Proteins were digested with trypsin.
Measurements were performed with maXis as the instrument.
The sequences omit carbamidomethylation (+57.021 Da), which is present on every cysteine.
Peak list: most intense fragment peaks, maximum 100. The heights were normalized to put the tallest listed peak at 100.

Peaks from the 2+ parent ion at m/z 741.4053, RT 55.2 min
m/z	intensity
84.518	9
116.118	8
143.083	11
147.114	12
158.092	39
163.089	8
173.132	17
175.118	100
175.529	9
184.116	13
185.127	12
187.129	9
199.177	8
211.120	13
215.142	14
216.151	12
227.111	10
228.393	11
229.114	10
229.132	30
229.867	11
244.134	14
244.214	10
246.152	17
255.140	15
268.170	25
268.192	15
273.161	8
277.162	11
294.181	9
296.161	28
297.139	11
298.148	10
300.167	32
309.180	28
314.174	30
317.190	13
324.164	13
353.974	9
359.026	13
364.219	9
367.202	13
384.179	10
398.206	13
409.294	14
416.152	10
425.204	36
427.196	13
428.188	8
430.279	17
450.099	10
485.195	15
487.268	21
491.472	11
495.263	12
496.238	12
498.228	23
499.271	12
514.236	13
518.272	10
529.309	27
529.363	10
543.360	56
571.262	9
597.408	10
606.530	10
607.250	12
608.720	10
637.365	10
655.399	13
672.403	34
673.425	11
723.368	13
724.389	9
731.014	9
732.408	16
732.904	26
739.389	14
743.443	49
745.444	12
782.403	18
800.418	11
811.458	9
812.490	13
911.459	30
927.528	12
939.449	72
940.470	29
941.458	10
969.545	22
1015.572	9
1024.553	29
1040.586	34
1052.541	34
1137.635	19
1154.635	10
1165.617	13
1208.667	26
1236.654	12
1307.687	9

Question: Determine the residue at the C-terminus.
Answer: R = arginine.

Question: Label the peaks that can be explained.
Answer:
| m/z | ion |
|---|---|
| 175.118 | y1 +R |
| 246.152 | y2 +A |
| 317.190 | y3 +A |
| 430.279 | y4 +L |
| 543.360 | y5 +L |
| 672.403 | y6 +E |
| 743.443 | y7 +A |
| 529.309 | y10^2 +ASR |
| 296.161 | b3 +(pyro)-QAL |
| 425.204 | b4 +E |
| 496.238 | b5 +A |
| 939.449 | b9 |
| 1052.541 | b10 +L |
| 1165.617 | b11 +L |
| 1236.654 | b12 +A |
| 1307.687 | b13 +A |
| 158.092 | y1-17 |
| 229.132 | y2-17 |
| 300.167 | y3-17 |
| 969.545 | y9-17 |
| 1040.586 | y10-17 |
| 268.170 | a3 |
| 911.459 | a9 |
| 1208.667 | a12 |
| 732.408 | p-18^2 |
| 732.904 | p-17^2 |
| 185.127 | internal AL |

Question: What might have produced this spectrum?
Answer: (pyro)-QALEASRAELLAAR (confident, 99%)